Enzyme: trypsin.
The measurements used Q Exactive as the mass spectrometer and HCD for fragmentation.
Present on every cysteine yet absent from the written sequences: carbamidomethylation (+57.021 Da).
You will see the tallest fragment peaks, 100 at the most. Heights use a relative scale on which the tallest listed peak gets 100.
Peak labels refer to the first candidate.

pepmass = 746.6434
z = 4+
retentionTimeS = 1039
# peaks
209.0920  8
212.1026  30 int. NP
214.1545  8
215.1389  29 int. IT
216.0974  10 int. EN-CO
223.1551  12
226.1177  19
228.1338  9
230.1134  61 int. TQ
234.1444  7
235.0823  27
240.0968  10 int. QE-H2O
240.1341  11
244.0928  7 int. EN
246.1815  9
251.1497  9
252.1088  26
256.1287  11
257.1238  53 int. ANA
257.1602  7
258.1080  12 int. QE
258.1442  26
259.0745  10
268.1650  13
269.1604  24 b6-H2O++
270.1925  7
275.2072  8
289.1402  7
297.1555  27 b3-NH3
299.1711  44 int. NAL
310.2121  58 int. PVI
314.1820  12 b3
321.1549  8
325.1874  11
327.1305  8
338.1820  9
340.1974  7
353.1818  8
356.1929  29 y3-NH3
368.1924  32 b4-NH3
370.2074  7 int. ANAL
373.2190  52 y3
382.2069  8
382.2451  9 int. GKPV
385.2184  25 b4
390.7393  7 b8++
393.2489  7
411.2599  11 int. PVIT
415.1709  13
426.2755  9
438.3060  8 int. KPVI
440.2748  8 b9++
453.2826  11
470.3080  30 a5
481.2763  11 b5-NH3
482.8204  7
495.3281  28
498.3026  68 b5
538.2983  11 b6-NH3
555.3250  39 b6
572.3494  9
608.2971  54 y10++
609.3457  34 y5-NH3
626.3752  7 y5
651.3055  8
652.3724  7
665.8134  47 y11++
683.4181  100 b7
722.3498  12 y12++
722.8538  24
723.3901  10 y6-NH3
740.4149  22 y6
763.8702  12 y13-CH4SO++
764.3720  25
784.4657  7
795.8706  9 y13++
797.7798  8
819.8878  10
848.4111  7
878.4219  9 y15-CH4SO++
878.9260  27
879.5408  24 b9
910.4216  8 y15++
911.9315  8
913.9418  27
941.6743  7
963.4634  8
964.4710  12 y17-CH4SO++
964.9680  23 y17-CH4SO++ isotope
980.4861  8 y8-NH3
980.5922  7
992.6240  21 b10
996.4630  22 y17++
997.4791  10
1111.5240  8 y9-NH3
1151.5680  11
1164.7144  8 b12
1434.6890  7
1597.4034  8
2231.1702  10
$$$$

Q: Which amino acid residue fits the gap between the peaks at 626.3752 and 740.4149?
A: A residue mass of 114.0429, that of asparagine (N), matches the observed gap of 114.0397.

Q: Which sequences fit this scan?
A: KANALGKPVITATQM(+15.99)LDSMQENPRPTR - 99%

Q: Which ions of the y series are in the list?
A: y3, y5, y6, y10, y11, y12, y13, y15 and y17.

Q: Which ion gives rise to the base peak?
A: The ion b7 gives the peak at m/z 683.4181; it corresponds to the first 7 residues (KANALGK), charge 1+.